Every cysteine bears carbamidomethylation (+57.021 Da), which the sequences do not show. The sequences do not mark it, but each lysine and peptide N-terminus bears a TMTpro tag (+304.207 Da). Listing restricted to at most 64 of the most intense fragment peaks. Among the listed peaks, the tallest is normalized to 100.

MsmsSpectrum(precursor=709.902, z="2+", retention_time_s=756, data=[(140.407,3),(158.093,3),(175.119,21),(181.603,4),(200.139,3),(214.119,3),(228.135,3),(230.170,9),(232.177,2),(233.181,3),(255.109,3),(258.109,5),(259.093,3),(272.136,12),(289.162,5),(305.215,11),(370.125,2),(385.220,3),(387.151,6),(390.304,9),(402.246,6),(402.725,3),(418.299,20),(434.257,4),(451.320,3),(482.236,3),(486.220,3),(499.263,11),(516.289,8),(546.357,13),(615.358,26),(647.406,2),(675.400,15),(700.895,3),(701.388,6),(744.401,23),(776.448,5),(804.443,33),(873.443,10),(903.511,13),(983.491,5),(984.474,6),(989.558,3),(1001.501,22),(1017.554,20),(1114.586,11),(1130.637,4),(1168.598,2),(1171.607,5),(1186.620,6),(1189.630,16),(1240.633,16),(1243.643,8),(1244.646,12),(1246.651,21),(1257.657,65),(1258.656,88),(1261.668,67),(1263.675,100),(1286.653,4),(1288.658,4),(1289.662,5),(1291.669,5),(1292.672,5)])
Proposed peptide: LQEEVNINR (prob. 0.99)
Modified residues: only the fixed ones | Formula: C54[13C]7H104N16[15N]2O20 | Monoisotopic mass: 1417.7850 Da | Backbone bonds with an ion: 8 of 8 | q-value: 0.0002 | Protein match: Septin-9 (Septin9, Q80UG5) | Protein positions: 389-397 | Taxon: Mus musculus | Precursor neutral mass: 1417.789 Da | Cleavage: one end was not made by the enzyme | Order taken from the database: none
Ions assigned: 804.443 b4, 615.358 y5, 744.401 y6, 1001.501 y8, 175.119 y1, 1017.554 b6, 418.299 b1, 675.400 b3, 903.511 b5, 546.357 b2, 272.136 y2-NH3, 499.263 y4-NH3, 305.215 whole tag, 873.443 y7, 390.304 a1, 516.289 y4, 387.151 internal QEE, 402.246 y3, 701.388 precursor-NH3++, 984.474 y8-NH3, 289.162 y2, 776.448 a4, 983.491 y8-H2O, 1130.637 b7, 158.093 y1-NH3, 486.220 internal QEEV, 385.220 y3-NH3, 989.558 a6, 700.895 precursor-H2O++, 647.406 a3

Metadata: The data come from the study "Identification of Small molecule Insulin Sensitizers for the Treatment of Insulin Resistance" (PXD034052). Material from Mus musculus was analysed. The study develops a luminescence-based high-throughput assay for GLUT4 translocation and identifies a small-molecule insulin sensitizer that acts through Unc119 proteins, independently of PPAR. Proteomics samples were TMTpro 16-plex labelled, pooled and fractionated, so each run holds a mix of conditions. Experimental condition: multiplex: pooled TMTpro-16plex channels of mixed experimental conditions. Protein digestion was performed with trypsin. MS2 spectra: HCD, acquired on Orbitrap Eclipse.